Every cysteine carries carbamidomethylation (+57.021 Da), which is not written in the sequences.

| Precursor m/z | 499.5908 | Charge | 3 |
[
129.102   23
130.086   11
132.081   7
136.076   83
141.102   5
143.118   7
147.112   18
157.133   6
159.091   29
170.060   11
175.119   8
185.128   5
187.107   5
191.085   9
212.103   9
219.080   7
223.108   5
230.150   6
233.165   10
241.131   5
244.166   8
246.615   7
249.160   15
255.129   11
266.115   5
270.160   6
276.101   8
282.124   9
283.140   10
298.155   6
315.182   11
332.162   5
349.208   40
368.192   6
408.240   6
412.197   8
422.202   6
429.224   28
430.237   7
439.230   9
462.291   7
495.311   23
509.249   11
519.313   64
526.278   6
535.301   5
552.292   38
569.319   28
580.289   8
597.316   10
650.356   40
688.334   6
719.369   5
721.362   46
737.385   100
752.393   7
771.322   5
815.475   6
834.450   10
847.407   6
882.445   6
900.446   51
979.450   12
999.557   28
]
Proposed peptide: WKNPAYSMGITTK
Confidence in the match: 99%
PTMs: none
Explained intensity: 66%
Bonds covered: 10 of 12
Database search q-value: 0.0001
Source protein: Uncharacterized protein (g.15500, A0A1B6F098)
Residues the ladder does not order: W1-K2
Explained peaks: y7 = 737.385; imm. Y = 136.076; y5 = 519.313; y8 = 900.446; y6 = 650.356; y3 = 349.208; imm. W = 159.091; b3 = 429.224; a5 = 569.319; y1-18 = 129.102; y1 = 147.112; b2 = 315.182; b4-17 = 509.249; b4-17^2 = 255.129; y1-17 = 130.086; int(NPA) = 283.140; b5 = 597.316; int(SM-28) = 191.085; int(NP) = 212.103; b5-17 = 580.289; int(SMG) = 276.101; b3-17 = 412.197; int(SM) = 219.080; y4 = 462.291; b7 = 847.407; b2-17 = 298.155; b4 = 526.278; y2-18 = 230.150; y8-18 = 882.445; int(PAY) = 332.162; y7-18 = 719.369

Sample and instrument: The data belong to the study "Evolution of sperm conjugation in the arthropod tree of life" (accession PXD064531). Digest: trypsin. Data acquired on Orbitrap Fusion Lumos.